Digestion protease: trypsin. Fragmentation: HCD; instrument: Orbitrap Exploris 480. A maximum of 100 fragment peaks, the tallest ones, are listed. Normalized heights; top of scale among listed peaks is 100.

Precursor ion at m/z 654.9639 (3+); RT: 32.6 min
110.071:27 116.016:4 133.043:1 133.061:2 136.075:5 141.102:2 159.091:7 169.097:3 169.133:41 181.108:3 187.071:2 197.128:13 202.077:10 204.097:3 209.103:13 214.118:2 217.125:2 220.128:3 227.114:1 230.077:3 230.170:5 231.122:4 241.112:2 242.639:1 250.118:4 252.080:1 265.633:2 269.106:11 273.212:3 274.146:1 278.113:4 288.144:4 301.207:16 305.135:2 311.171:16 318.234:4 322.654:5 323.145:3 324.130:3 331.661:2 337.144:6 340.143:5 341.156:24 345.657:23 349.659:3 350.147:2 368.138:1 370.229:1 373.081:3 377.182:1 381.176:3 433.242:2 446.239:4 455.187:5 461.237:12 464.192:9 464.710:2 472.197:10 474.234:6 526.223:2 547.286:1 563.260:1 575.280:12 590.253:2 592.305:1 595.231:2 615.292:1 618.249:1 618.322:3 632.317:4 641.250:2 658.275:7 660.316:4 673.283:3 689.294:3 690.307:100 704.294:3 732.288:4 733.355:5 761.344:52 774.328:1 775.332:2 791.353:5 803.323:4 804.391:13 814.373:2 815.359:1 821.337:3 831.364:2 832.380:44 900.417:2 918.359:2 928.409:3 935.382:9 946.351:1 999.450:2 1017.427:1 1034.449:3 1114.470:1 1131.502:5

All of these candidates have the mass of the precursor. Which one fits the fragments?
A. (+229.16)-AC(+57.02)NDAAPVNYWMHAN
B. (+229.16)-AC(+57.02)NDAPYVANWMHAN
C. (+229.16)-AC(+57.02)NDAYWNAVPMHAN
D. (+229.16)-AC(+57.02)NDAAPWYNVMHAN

Answer: A, (+229.16)-AC(+57.02)NDAAPVNYWMHAN. The counts of b and y ions that match are 15 for A, 10 for B, 9 for C and 12 for D.

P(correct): 99%
Labelled peaks:
133.06 → y1+
204.10 → y2+
341.16 → y3+
472.20 → y4+
658.28 → y5+
821.34 → y6+
935.38 → y7+
1034.45 → y8+
1131.50 → y9+
301.21 → b1+
461.24 → b2+
575.28 → b3+
690.31 → b4+
761.34 → b5+
832.38 → b6+
187.07 → y2-NH3+
323.15 → y3-H2O+
324.13 → y3-NH3+
641.25 → y5-NH3+
918.36 → y7-NH3+
1017.43 → y8-NH3+
1114.47 → y9-NH3+
673.28 → b4-NH3+
814.37 → b6-H2O+
815.36 → b6-NH3+
273.21 → a1+
433.24 → a2+
547.29 → a3+
804.39 → a6+
141.10 → int. AP-CO
169.10 → int. AP
169.13 → int. PV-CO
181.11 → int. HA-CO
197.13 → int. PV
209.10 → int. HA
214.12 → int. VN
230.08 → int. ND
241.11 → int. MH-CO
250.12 → int. NY-CO
269.11 → int. MH
278.11 → int. NY
311.17 → int. PVN
340.14 → int. MHA
350.15 → int. YW
377.18 → int. VNY
455.19 → int. WMH
464.19 → int. NYW
474.23 → int. PVNY
526.22 → int. WMHA
563.26 → int. VNYW
595.23 → int. NYWM
618.25 → int. YWMH
660.32 → int. PVNYW
791.35 → int. PVNYWM
110.07 → H immonium
133.04 → C(cam) immonium
136.08 → Y immonium
159.09 → W immonium
230.17 → intact tag